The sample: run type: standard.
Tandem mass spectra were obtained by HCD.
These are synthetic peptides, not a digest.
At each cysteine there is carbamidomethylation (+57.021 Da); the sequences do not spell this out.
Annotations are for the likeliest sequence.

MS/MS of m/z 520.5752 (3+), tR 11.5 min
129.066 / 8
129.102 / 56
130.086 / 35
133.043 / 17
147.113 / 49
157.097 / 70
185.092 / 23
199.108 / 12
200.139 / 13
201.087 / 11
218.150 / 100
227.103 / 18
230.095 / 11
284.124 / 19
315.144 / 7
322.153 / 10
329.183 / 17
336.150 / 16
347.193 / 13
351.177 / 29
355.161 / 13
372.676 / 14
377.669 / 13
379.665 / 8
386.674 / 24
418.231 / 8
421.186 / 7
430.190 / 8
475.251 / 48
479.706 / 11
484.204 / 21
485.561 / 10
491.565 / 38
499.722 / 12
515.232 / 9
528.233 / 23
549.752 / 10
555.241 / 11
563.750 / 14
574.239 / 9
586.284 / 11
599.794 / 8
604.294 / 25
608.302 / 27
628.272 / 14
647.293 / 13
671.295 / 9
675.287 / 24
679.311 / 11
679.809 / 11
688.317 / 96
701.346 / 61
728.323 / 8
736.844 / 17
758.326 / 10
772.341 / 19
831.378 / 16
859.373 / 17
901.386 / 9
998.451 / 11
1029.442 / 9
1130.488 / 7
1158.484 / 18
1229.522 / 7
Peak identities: y1 at 147.113, y2 at 218.150, y3 at 347.193, y4 at 418.231, y5 at 475.251, y6 at 604.294, y7 at 701.346, y7++ at 351.177, y11++ at 608.302, y12++ at 688.317, y13++ at 736.844, y13+++ at 491.565, b2 at 185.092, b5++ at 315.144, b6 at 758.326, b6++ at 379.665, b7 at 859.373, b7++ at 430.190, y1-H2O at 129.102, y1-NH3 at 130.086, y2-H2O at 200.139, y3-H2O at 329.183, y6-H2O at 586.284, y11-NH3++ at 599.794, y12-H2O++ at 679.311, y12-NH3++ at 679.809, y13-NH3++ at 728.323, b7-H2O++ at 421.186, a2 at 157.097, a7 at 831.378, internal GA at 129.066, internal TP at 199.108, internal AE at 201.087, internal PE at 227.103, internal PEG at 284.124, internal PEGA at 355.161, internal PEGAE at 484.204, internal PEGAEA at 555.241, internal CQRE at 574.239, internal PCQRE at 671.295, internal PCQRET at 772.341, imm(C(cam)) at 133.043
Leading candidate: SPCQRETPEGAEAK (prob. 99%)
Molecular formula: C62H102N20O25S | Calculated monoisotopic mass: 1558.7046 Da | Matched intensity: 78% | Bonds covered: 12 of 13 | Order taken from the database: Q4-R5